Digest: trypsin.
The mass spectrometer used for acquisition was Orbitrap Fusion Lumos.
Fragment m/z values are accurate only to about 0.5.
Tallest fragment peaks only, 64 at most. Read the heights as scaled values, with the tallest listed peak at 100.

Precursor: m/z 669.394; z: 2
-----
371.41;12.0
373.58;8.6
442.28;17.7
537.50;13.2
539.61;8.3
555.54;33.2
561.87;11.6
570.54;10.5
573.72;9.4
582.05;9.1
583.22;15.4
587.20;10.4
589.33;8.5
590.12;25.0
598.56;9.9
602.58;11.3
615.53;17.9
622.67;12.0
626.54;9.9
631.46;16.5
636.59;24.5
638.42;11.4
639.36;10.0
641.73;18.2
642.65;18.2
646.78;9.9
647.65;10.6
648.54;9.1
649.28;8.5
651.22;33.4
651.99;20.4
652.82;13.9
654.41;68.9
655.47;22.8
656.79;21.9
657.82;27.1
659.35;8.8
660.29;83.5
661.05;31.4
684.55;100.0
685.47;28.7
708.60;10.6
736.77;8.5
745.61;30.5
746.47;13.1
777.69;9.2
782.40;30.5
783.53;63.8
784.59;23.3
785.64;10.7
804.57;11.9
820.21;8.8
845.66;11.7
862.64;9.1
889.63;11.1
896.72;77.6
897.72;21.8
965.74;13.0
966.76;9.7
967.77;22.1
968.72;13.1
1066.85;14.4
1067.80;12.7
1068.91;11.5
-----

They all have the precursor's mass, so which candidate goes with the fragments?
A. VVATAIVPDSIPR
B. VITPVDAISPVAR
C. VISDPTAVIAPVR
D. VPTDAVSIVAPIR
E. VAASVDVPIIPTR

Option A. A count of matched b and y ions gives 12 for A, 3 for B, 8 for C, 3 for D and 3 for E.

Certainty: 99%
Annotation: y(6) (684.55), p-H2O 2+ (660.29), y(8) (896.72), y(7) (783.53), b(6) (555.54), y(6) 13C (685.47), b(7)-H2O (636.59), y(7) 13C (784.59), y(9) (967.77), y(8) 13C (897.72), b(5) (442.28), b(11) (1066.85), b(6)-H2O (537.50), y(9) 13C (968.72), b(4) (371.41), y(11) 2+ or y(5)-NH3 (570.54)